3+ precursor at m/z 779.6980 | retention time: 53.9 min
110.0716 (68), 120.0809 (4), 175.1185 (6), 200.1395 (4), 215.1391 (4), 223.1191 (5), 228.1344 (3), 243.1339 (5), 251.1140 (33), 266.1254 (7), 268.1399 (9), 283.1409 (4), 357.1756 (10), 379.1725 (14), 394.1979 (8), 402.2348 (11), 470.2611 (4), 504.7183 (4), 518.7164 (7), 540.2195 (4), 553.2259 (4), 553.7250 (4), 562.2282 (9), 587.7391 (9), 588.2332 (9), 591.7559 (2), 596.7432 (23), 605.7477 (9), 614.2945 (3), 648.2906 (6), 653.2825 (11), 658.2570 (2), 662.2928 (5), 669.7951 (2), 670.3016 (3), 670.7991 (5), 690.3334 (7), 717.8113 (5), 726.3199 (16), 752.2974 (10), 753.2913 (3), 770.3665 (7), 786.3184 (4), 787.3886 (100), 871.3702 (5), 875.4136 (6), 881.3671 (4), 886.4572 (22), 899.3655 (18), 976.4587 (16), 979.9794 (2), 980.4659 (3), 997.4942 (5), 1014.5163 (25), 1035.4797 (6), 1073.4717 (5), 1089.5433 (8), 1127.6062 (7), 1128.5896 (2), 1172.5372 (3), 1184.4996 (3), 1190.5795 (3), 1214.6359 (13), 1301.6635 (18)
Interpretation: (ac)-AHQGSDNFHSSIQVPGQAQMR, probability 0.99
Precursor error: +0.2 ppm | Explained intensity: 77% | Bond coverage: 12 of 20 | Protein's organism: Solanum lycopersicum | Precursor neutral mass: 2336.072 Da | Order not shown by the fragments: A1-H2, G4-N7, G16-M20
Fragment annotation:
y(1)+ 175.1185
y(6)+ 690.3334
y(7)+ 787.3886
y(7)++ 394.1979
y(8)+ 886.4572
y(9)+ 1014.5163
y(10)+ 1127.6062
y(11)+ 1214.6359
y(12)+ 1301.6635
b(2)+ 251.1140
b(3)+ 379.1725
b(7)+ 752.2974
b(8)+ 899.3655
b(9)++ 518.7164
b(10)++ 562.2282
b(11)++ 605.7477
b(12)++ 662.2928
b(13)++ 726.3199
y(7)-NH3+ 770.3665
y(9)-NH3+ 997.4942
y(19)-NH3++ 1035.4797
b(10)-H2O++ 553.2259
b(11)-H2O++ 596.7432
b(12)-H2O++ 653.2825
b(13)-NH3++ 717.8113
b(20)-NH3++ 1073.4717
a(2)+ 223.1191
a(8)+ 871.3702
int. QV-CO 200.1395
int. QV 228.1344
int. HQ 266.1254
int. PGQ 283.1409
imm H 110.0716
imm F 120.0809
b(10)-H2O++ isotope 553.7250

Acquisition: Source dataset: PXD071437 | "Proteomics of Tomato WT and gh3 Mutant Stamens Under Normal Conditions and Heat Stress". Sample from Solanum lycopersicum. Cleavage enzyme: trypsin. MS instrument: Q Exactive.